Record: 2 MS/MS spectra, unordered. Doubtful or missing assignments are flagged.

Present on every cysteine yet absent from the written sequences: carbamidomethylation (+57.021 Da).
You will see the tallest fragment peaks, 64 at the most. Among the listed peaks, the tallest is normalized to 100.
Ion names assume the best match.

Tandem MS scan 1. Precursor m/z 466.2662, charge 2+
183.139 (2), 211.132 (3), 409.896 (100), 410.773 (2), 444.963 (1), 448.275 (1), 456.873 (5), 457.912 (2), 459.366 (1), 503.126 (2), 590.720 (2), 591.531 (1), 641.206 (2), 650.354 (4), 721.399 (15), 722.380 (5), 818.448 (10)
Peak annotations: 650.354 (y5), 721.399 (y6), 818.448 (y7)
Best candidate: IPAFENIK
P(correct): 0.90
Modifications: none; Elemental formula: C44H70N10O12; Precursor error: +0.4 ppm; Matched intensity: 18%

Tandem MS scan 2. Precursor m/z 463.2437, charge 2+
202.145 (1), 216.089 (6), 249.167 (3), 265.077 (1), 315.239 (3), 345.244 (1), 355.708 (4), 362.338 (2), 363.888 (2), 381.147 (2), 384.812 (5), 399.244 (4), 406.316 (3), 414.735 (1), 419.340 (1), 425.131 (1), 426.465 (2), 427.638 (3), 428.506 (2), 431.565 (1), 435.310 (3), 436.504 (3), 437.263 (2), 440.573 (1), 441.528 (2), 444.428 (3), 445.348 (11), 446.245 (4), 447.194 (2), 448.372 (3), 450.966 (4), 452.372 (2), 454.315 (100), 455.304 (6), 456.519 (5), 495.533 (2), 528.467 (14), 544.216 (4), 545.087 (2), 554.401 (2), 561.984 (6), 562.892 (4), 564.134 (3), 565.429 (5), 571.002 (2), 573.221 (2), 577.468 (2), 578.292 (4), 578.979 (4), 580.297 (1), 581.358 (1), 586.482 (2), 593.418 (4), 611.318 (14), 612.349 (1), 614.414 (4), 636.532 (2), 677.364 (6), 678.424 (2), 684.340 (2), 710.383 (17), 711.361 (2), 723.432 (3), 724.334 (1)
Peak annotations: 611.318 (y5), 710.383 (y6), 355.708 (y6²⁺), 216.089 (b2)
Best candidate: NTVYVMAK
P(correct): 0.40
Competing matches: none of these (0.60)

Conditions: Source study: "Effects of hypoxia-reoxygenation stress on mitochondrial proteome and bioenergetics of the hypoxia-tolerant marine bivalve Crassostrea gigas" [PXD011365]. Source species: Magallana gigas. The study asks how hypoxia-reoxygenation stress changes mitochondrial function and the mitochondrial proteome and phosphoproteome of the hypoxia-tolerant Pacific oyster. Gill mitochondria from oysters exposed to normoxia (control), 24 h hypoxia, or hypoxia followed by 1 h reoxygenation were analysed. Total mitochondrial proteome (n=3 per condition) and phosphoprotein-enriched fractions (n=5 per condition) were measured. Sample conditions: material: gill mitochondria; extract: phosphoprotein-enriched mitochondrial proteins. Protease used: trypsin.